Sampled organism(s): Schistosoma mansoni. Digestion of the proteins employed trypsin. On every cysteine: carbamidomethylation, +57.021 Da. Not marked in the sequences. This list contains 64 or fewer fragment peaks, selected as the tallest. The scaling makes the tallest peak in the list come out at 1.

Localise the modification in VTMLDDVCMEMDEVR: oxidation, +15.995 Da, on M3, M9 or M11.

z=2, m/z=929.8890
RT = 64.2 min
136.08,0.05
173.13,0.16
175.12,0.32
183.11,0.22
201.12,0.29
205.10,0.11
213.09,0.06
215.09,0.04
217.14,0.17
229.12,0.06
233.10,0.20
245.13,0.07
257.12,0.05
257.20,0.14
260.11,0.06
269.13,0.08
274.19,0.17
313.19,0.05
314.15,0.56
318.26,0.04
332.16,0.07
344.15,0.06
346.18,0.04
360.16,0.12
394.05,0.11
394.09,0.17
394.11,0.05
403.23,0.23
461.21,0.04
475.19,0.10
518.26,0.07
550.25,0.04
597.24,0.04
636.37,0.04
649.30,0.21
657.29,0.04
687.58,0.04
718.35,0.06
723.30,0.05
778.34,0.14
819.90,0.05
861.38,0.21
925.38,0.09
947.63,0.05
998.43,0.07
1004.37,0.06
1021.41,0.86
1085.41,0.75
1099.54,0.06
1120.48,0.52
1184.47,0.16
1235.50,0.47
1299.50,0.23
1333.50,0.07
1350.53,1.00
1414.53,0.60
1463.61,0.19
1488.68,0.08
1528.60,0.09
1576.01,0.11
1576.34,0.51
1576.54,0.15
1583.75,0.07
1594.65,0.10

y5 at 649.30 and y6 at 778.34 can be matched with the modification on M9, but not with it on M11. When tested against y8 at 1085.41, y10 at 1299.50 and y11 at 1414.53, the placement at M9 holds and the placement at M3 does not. site: M9 | peptide: VTMLDDVCM[Oxidation]EMDEVR.

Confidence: confident, 99%
Peaks accounted for: 175.12: y1 +R | 274.19: y2 +V | 403.23: y3 +E | 518.26: y4 +D | 649.30: y5 +M | 778.34: y6 +E | 925.38: y7 +M[Oxidation] | 1085.41: y8 +C | 1184.47: y9 +V | 1299.50: y10 +D | 1414.53: y11 +D | 201.12: b2 +VT | 332.16: b3 +M | 861.38: y7-CH4SO | 1021.41: y8-CH4SO | 1120.48: y9-CH4SO | 1235.50: y10-CH4SO | 1350.53: y11-CH4SO | 1463.61: y12-CH4SO | 1594.65: y13-CH4SO | 183.11: b2-H2O | 314.15: b3-H2O | 657.29: b6-H2O | 173.13: a2 | 344.15: int. LDD | 346.18: int. TML | 360.16: int. MLD | 461.21: int. TMLD | 475.19: int. MLDD